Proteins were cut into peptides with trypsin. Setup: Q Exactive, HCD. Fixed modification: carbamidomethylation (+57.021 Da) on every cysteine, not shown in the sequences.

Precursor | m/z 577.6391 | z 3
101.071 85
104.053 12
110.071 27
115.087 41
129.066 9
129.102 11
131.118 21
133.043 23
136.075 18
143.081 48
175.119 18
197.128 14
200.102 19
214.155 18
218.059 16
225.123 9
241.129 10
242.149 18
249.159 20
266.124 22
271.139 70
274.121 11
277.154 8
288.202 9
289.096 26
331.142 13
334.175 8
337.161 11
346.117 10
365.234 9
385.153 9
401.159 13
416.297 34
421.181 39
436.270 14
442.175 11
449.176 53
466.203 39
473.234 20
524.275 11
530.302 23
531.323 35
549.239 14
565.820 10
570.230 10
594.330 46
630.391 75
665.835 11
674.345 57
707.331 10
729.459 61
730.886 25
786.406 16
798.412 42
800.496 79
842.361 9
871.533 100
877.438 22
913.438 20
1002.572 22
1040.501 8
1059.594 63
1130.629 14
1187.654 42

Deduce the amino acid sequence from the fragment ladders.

The precursor is at m/z 577.6391, its charge is 3+, and its neutral mass is 1729.895 Da.

From the C-terminus, the y series, with water plus one proton (19.018) as its origin:
y1 175.119: +156.101 = R
y2 288.202: +113.083 = L/I
y3 416.297: +128.095 = K
y4 531.323: +115.026 = D
y5 630.391: +99.068 = V
y6 729.459: +99.068 = V
y7 800.496: +71.037 = A
y8 871.533: +71.037 = A
y9 1002.572: +131.039 = M
y10 1059.594: +57.022 = G
y11 1130.629: +71.035 = A
y12 1187.654: +57.025 = G
MH+ exceeds the last y ion by 543.25, corresponding to residues not identified by this step

Beginning at a proton (1.007), read the b ions from the N-terminus:
b2 143.081: +142.074 = maybe A + A
b3 271.139: +128.058 = Q

Joining the ladders at b 271.139 and y 1187.654: 273.12 = maybe C(+57.02) + L/I, or S + W; order not shown

That gives [gap 142.074]Q[gap 273.12]GAGMAAVVDKLR; these steps do not settle the rest. Read L as L or I.

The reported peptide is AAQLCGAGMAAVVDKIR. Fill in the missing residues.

- AA: calculated 142.074, observed 142.074
- LC[+57.0215]: calculated 273.115, observed 273.12
Whole peptide: calculated 1729.897 Da, measured 1729.895.

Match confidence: high
Peak assignments: y1+ (175.119); y2+ (288.202); y3+ (416.297); y4+ (531.323); y5+ (630.391); y6+ (729.459); y6++ (365.234); y7+ (800.496); y8+ (871.533); y8++ (436.270); y9+ (1002.572); y10+ (1059.594); y10++ (530.302); y11+ (1130.629); y11++ (565.820); y12+ (1187.654); y12++ (594.330); y13++ (674.345); y14++ (730.886); b2+ (143.081); b3+ (271.139); y13-NH3++ (665.835); y15-NH3++ (786.406); b9-H2O+ (842.361); a2+ (115.087); int GA (129.066); int AQ (200.102); int QL-CO (214.155); int CG (218.059); int QL (242.149); int LC (274.121); int CGA (289.096); int LCG (331.142); int CGAG (346.117); imm Q (101.071); imm M (104.053); imm C(cam) (133.043)